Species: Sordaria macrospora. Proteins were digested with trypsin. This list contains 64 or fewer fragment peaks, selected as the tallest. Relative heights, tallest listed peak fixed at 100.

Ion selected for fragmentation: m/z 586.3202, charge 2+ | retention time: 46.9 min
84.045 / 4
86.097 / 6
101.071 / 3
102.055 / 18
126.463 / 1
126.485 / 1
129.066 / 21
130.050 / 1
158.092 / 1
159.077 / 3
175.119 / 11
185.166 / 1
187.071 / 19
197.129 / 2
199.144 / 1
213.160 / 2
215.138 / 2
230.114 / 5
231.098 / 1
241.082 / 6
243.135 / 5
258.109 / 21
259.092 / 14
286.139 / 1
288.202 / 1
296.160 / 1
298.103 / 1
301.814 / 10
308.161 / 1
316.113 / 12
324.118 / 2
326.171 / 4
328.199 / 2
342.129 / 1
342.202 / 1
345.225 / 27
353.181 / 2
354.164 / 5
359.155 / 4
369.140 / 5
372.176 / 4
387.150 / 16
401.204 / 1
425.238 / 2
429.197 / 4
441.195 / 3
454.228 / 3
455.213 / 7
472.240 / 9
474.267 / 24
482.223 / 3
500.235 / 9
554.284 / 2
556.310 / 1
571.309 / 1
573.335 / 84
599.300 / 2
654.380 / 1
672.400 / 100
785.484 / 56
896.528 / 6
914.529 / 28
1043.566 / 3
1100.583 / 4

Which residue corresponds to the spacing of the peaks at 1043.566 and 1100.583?
Between the peaks lies a gap of 57.017, matching glycine (G), for which the residue mass is 57.021.

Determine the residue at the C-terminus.
R, that is, arginine.

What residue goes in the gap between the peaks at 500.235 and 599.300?
Gap: 99.065 | Match: valine (V) | Residue mass: 99.068

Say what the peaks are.
imm(E-H2O) at 84.045 | imm(L/I) at 86.097 | a2 at 101.071 | imm(E) at 102.055 | b2 at 129.066 | y1-NH3 at 158.092 | int GE-CO at 159.077 | y1 at 175.119 | int LV-CO at 185.166 | int GE at 187.071 | int VV at 199.144 | int LV at 213.160 | int EL-CO at 215.138 | a3 at 230.114 | int EE-CO at 231.098 | int EE-H2O at 241.082 | int EL at 243.135 | b3 at 258.109 | int EE at 259.092 | int VEG at 286.139 | y2 at 288.202 | int GEE-H2O at 298.103 | int GEE at 316.113 | y3-NH3 at 328.199 | int ELV at 342.202 | y3 at 345.225 | int EEL-H2O at 354.164 | a4 at 359.155 | b4-H2O at 369.140 | int EEL at 372.176 | b4 at 387.150 | int GEEL at 429.197 | a5 at 472.240 | y4 at 474.267 | b5-H2O at 482.223 | b5 at 500.235 | y5-NH3 at 556.310 | a6 at 571.309 | y5 at 573.335 | b6 at 599.300 | y6 at 672.400 | y7 at 785.484 | y8-H2O at 896.528 | y8 at 914.529 | y9 at 1043.566 | y10 at 1100.583

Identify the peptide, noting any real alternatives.
AGEELVVEGLR
Chance of being right: 0.99
Lower-ranked matches: none close

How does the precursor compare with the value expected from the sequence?
+1.2 ppm, based on a calculated m/z of 586.3195.

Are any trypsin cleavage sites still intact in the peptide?
None present.

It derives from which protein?
Rab GDP dissociation inhibitor (SMACR_01701, A0A8S9A132), residues 447 to 457.

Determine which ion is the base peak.
The ion at m/z 672.400 is y6, corresponding to the last 6 residues (VVEGLR), charge 1+.